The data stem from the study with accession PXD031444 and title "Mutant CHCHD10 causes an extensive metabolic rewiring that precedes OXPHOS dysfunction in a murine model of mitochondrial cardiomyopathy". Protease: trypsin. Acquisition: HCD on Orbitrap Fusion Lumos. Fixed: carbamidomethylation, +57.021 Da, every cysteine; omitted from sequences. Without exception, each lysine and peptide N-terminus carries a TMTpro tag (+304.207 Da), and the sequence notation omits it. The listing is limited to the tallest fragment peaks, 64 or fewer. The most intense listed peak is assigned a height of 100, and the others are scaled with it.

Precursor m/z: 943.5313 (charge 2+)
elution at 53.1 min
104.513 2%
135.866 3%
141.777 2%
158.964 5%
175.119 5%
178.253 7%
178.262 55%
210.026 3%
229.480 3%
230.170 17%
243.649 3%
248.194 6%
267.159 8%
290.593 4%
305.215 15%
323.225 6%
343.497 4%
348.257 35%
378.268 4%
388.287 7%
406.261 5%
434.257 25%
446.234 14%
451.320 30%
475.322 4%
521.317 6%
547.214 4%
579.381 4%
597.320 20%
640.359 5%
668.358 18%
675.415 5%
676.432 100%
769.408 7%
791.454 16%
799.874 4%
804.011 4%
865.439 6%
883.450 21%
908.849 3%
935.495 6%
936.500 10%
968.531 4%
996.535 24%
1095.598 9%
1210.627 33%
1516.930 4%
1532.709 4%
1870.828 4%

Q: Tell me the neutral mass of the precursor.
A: Evaluating 2 × (m/z − 1.00728) gives 1885.048 Da.

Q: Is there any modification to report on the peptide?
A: No.

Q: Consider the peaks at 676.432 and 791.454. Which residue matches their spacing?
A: Observed difference: 115.022. Matching residue: aspartate (D). Residue mass: 115.027.

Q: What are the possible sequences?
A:
1. EYATNLVDPQK (99%)

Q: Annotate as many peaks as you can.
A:
y1: 451.320
y2: 579.381
y3: 676.432
y4: 791.454
b1: 434.257
b2: 597.320
b3: 668.358
b4: 769.408
b5: 883.450
b6: 996.535
b7: 1095.598
b8: 1210.627
b5-H2O: 865.439
a1: 406.261
a3: 640.359
a6: 968.531
intact tag: 305.215

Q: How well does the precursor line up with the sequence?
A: We calculate m/z 943.5294, so the error is +2.0 ppm.

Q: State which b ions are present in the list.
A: b1, b2, b3, b4, b5, b6, b7 and b8.